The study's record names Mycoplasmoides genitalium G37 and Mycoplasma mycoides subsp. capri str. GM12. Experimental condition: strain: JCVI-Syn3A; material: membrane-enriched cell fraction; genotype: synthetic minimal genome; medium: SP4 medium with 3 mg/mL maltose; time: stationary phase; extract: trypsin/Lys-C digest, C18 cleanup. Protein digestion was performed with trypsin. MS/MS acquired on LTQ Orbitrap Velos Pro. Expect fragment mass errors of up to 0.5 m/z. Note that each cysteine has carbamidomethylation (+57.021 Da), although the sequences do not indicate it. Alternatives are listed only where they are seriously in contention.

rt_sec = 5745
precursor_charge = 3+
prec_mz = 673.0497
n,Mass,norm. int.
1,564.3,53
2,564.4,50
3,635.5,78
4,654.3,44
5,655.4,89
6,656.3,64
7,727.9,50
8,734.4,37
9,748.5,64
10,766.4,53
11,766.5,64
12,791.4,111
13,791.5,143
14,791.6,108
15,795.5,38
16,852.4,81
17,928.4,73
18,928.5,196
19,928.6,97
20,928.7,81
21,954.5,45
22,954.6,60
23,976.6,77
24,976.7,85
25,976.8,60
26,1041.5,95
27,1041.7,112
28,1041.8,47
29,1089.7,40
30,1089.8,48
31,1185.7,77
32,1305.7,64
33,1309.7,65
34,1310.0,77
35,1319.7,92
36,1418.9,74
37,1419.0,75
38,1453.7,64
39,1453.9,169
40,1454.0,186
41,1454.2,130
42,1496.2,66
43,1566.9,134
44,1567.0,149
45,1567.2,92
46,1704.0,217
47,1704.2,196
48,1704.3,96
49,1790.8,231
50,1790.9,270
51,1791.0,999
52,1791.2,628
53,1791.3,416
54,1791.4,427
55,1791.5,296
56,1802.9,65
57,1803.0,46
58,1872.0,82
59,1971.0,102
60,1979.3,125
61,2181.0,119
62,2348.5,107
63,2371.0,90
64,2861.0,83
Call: IISHILGLEIHDLSTIDK
Reliability: 0.99
Competing matches: none close
Modifications: none | Calculated mass: 2016.1255 Da | Precursor mass error: +0.9 ppm | Matched intensity: 29% | Bonds covered: 9 of 17 | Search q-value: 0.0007
Ions assigned: 564.3 b5+, 635.5 y17+++, 734.4 b7+, 791.5 y7+, 852.4 y15++, 928.5 y8+, 976.7 b9+, 1041.7 y9+, 1089.8 b10+, 1454.0 y13+, 1567.0 y14+, 1704.0 y15+, 1791.0 y16+